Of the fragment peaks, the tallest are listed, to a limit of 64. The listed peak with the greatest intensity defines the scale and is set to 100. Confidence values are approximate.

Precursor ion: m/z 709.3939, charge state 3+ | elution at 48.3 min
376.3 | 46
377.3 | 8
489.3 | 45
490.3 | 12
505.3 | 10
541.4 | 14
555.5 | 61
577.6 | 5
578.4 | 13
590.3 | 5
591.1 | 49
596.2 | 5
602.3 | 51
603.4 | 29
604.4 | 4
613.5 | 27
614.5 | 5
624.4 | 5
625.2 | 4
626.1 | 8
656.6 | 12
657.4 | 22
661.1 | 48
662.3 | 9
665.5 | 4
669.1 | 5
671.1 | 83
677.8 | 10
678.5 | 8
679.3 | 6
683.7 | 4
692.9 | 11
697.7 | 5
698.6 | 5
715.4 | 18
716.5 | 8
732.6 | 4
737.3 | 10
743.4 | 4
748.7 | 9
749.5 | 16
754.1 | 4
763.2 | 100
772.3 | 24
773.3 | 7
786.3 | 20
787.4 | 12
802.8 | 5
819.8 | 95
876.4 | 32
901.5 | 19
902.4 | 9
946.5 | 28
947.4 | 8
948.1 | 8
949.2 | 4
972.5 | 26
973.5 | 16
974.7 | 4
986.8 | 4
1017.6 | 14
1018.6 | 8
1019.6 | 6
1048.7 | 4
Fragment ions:
376.3 y1 +K(tmt)
489.3 y2 +I
602.3 y3 +L
715.4 y4 +I
786.3 y5 +A
946.5 y6 +C(cam)
1017.6 y7 +A
613.5 y9 2+ +AH
677.8 y10 2+ +E
657.4 b4
772.3 b5 +D
901.5 b6 +E
972.5 b7 +A
555.5 b8 2+ +H
591.1 b9 2+ +A
671.1 b10 2+ +C(cam)
763.2 b12 2+ +AI
819.8 b13 2+ +L
876.4 b14 2+ +I
377.3 y1 M+1
490.3 y2 M+1
716.5 y4 M+1
773.3 b5 M+1
787.4 y5 M+1
902.4 b6 M+1
947.4 y6 M+1
973.5 b7 M+1
1018.6 y7 M+1
Best hit: (tmt)-NLAEDEAHAC(cam)AILIK(tmt)
Posterior probability: 0.99
Mods: a TMT 6/10/11-plex tag on the N-terminus, carbamidomethylation on C10 and a TMT 6/10/11-plex tag on K15
Share of listed intensity explained: 74%
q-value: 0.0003
Protein match: Lethal(2) giant larvae protein homolog 1 (LLGL1, Q15334)
Organism: Homo sapiens
Observed mass: 2125.160 Da
Residues the ladder does not order: N1-E4

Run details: Sample organism: Homo sapiens. Protease used: trypsin. The method of fragmentation was CID. Fragment m/z values are accurate only to about 0.5.